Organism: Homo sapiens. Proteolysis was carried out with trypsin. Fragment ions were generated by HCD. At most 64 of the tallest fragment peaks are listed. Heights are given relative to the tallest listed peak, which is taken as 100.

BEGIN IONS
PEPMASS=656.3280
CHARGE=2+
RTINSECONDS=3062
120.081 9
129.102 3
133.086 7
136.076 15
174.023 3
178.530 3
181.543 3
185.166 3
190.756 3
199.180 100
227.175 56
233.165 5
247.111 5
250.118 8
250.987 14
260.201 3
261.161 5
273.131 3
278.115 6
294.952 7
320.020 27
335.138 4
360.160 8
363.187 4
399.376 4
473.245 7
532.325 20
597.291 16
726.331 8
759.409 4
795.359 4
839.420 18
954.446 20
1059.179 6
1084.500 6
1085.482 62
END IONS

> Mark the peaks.
363.187 [y3 +SQ[Deamidated]K], 597.291 [y5 +SF], 726.331 [y6 +E], 839.420 [y7 +L], 954.446 [y8 +D], 1085.482 [y9 +M], 227.175 [b2 +LL], 473.245 [b4 +MD], 129.102 [y1-H2O], 199.180 [a2], 360.160 [internal LMD], 120.081 [imm F]

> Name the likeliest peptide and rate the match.
1) LLMDLESFSQ[Deamidated]K - 99%

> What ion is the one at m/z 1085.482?
You are looking at y9 at m/z 1085.482, which corresponds to the last 9 residues (MDLESFSQK), charge 1+.

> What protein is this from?
Serine/threonine-protein phosphatase 2A regulatory subunit B'' subunit alpha (PPP2R3A, Q06190), residues 512 to 522.

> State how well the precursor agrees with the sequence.
Theory gives m/z 656.3287; the error is then -1.0 ppm.